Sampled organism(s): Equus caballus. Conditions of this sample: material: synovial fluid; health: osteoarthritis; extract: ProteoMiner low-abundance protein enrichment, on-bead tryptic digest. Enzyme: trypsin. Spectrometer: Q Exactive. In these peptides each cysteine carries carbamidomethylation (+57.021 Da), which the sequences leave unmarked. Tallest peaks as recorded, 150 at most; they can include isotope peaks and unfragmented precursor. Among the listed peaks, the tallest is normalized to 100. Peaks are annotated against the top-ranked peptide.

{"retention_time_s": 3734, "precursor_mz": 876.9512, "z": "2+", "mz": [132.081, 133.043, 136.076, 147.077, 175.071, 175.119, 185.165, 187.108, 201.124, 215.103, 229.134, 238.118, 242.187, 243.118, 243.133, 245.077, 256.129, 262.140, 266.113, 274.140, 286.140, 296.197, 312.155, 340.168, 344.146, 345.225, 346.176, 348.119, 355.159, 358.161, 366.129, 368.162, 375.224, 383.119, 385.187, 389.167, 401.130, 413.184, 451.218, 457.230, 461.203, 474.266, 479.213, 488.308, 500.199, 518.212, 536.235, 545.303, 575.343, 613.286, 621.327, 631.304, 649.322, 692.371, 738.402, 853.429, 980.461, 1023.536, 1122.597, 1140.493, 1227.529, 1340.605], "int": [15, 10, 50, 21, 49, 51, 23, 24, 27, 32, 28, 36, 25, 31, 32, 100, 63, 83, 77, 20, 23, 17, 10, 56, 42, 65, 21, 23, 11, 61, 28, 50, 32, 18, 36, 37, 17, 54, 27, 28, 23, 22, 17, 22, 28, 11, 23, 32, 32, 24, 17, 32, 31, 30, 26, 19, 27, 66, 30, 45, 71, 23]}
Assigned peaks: 262.140 y2 +KD, 375.224 y3 +L, 488.308 y4 +L, 575.343 y5 +S, 738.402 y6 +Y, 853.429 y7 +D, 1023.536 y9 +GI, 1122.597 y10 +V, 175.071 b2 +SS, 274.140 b3 +V, 389.167 b4 +D, 518.212 b5 +E, 256.129 b3-H2O, 500.199 b5-H2O, 613.286 b6-H2O, 147.077 a2, 286.140 int. GID, 344.146 int. VDE, 348.119 int. DYS-H2O, 358.161 int. DEL, 366.129 int. DYS, 457.230 int. VDEL, 479.213 int. IDYS, 136.076 Y immonium
Proposed peptide: SSVDELVGIDYSLLKD
Match probability: 99%
Lower-ranked matches: none
PTMs: none
Chemical formula: C77H125N17O29
Share of listed intensity explained: 40%
Bond coverage: 12 of 15
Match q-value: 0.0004
Source protein: Phospholipid transfer protein (PLTP, F7CR03)
Taxon: Equus caballus
Neutral mass: 1751.888 Da
Termini: one end was not made by the enzyme
Order not fixed by the main ion series: G8-I9, K15-D16